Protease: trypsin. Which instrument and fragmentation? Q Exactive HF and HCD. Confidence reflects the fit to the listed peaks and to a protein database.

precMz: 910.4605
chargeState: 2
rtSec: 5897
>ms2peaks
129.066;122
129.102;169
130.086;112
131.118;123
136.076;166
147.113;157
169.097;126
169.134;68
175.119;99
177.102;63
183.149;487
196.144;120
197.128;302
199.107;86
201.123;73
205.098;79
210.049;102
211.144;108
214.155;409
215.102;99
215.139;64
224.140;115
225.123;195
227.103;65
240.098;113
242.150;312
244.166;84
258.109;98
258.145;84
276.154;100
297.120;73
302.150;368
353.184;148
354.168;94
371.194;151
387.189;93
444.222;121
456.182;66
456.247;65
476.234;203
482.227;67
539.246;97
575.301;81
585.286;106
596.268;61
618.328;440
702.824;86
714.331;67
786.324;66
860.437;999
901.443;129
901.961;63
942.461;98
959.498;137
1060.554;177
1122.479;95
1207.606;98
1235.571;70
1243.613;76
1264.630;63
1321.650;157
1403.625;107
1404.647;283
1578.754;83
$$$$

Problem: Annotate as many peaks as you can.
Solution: y1 147.113, y2 276.154, y4 476.234, y5 575.301, y8 860.437, y9 959.498, y10 1060.554, y11 1207.606, y12 1264.630, y13 1321.650, y15 1578.754, b2 242.150, b3 371.194, y1-H2O 129.102, y1-NH3 130.086, y2-H2O 258.145, y3-H2O 387.189, b2-H2O 224.140, b2-NH3 225.123, b3-H2O 353.184, b3-NH3 354.168, b4-NH3 482.227, b5-NH3 539.246, b6-NH3 596.268, b9-H2O 942.461, a2 214.155, precursor-H2O^2+ 901.443, precursor-NH3^2+ 901.961, int. VP-CO 169.134, int. GF-CO 177.102, int. VP 197.128, int. TV 201.123, int. GF 205.098, int. EQ-H2O 240.098, int. EQ 258.109, int. PSTVA 456.247, int. PSTVAE 585.286

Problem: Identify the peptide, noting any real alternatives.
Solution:
* QIEQGGFTVPSTVAEEK, 99%

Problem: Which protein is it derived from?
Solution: hydroxyacylglutathione hydrolase (CELE_Y17G7B.3, Q9XXJ1, Caenorhabditis elegans), residues 207 to 223.